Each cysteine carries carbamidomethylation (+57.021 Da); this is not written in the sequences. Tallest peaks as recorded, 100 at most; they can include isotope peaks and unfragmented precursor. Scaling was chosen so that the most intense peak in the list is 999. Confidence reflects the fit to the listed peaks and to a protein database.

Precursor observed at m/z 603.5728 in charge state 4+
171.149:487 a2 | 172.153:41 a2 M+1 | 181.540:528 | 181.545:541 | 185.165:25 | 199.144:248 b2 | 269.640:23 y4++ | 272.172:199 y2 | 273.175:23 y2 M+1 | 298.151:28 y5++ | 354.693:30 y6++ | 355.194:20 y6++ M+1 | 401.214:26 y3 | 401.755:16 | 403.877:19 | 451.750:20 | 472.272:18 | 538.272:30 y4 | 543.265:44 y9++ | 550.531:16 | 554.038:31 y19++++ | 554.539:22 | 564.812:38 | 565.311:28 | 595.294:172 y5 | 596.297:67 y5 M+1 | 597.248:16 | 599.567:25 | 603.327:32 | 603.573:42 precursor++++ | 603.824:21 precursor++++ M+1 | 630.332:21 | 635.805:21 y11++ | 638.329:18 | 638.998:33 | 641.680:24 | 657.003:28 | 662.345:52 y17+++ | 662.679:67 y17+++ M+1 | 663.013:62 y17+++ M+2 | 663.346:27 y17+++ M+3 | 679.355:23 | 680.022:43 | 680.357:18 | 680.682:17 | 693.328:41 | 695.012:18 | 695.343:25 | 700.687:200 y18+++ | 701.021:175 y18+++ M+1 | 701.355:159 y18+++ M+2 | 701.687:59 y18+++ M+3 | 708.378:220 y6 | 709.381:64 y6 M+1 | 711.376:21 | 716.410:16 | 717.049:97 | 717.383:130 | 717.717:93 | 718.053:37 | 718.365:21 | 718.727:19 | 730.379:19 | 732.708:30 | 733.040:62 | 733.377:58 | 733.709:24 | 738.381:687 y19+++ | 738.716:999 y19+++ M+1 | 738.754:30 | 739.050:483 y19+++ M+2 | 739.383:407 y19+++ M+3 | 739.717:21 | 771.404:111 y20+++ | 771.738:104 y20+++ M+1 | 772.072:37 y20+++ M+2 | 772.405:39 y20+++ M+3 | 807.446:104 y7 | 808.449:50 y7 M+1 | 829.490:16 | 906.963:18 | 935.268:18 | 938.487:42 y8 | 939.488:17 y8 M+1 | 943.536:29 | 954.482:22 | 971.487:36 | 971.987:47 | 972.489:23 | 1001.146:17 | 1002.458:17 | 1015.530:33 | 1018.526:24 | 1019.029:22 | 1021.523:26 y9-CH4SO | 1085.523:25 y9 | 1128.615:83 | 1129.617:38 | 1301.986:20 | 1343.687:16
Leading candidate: VVIDAFRLINANM[Oxidation]MVLGHEPR (0.70); VVIDAFRLINANMM[Oxidation]VLGHEPR (0.30)
Localization is not certain.
Taxon: Homo sapiens

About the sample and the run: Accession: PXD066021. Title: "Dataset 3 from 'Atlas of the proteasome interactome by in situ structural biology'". Sample organism: Homo sapiens. The sample: strain: HCT116; material: cells; genotype: RPN11 biotin-TEV tagged knock-in; treatment: in situ SDA UV crosslinking. Proteolysis: trypsin. Instrument for these spectra: Orbitrap Eclipse.